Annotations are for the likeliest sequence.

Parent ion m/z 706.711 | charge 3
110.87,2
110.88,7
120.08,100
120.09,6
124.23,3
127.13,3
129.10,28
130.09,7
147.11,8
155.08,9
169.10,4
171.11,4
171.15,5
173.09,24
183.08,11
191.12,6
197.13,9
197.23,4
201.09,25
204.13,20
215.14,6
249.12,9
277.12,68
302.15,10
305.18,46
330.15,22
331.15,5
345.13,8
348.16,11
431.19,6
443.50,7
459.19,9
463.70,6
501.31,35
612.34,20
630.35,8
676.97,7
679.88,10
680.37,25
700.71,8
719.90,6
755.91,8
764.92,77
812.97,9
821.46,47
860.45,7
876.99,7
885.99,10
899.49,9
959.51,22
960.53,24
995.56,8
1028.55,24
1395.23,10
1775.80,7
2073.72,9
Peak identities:
mz,ion
120.08,imm. F
764.92,y14++
277.12,internal-FE
821.46,y15++
305.18,y3
501.31,y5
129.10,y1-H2O
201.09,b2
173.09,a2
330.15,b3-H2O
959.51,y17++
204.13,y2
612.34,y6-H2O
183.08,b2-H2O
348.16,b3
679.88,y12++
885.99,y16++
249.12,internal-FE-CO
459.19,b4-H2O
812.97,y15-NH3++
197.13,internal-PV
700.71,prec-H2O+++
147.11,y1
630.35,y6
130.09,y1-NH3
876.99,y16-H2O++
215.14,internal-LT
171.11,internal-IG
Suggested sequence: EAFEIGLLTKRDDEPVTGK (confidence 0.99)
PTMs: none | Formula: C93H152N24O32 | Monoisotopic mass: 2117.1004 Da | Protein match: Alpha-protein kinase 1 (ALPK1, Q96QP1) | Position in protein: 330-348 | Species: Homo sapiens | Precursor neutral mass: 2117.111 Da

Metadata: Species: Homo sapiens. The enzyme used for digestion was trypsin. Fragmentation | HCD.